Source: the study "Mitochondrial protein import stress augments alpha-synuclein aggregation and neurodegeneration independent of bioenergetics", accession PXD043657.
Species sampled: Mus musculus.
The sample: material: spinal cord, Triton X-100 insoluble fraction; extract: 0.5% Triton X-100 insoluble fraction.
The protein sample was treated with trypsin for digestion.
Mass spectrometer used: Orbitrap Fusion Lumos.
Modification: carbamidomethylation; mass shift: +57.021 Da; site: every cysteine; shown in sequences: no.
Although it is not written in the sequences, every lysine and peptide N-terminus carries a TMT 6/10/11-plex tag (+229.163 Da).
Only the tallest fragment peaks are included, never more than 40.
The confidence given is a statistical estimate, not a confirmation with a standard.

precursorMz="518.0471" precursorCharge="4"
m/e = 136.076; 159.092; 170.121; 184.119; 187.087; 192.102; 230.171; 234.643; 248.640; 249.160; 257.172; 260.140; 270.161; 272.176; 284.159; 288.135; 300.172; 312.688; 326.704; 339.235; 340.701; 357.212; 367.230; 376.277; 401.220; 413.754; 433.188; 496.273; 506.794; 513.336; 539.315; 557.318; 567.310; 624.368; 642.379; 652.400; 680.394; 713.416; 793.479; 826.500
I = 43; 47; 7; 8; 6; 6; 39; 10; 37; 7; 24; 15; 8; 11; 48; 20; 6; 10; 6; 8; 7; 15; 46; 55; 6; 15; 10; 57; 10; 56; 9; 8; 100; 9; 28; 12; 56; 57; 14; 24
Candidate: HEALLYTWLAEHK - confident
Formula: C92[13C]8H151N21[15N]2O24
Monoisotopic mass: 2068.1511 Da
Precursor mass error: +3.9 ppm
Share of listed intensity explained: 94%
Bond coverage: 12 of 12
Protein's organism: Mus musculus
Measured neutral mass: 2068.159 Da
Residues whose order the peaks leave open: none
Peaks accounted for:
376.277 y1
513.336 y2
257.172 y2++
642.379 y3
713.416 y4
357.212 y4++
826.500 y5
413.754 y5++
506.794 y6++
557.318 y7++
367.230 b1
184.119 b1++
496.273 b2
248.640 b2++
567.310 b3
284.159 b3++
680.394 b4
340.701 b4++
793.479 b5
624.368 y3-H2O
312.688 y3-H2O++
339.235 a1
539.315 a3
652.400 a4
260.140 int. TW-CO
272.176 int. WL-CO
288.135 int. TW
300.172 int. WL
401.220 int. TWL
136.076 immonium Y
159.092 immonium W
230.171 intact tag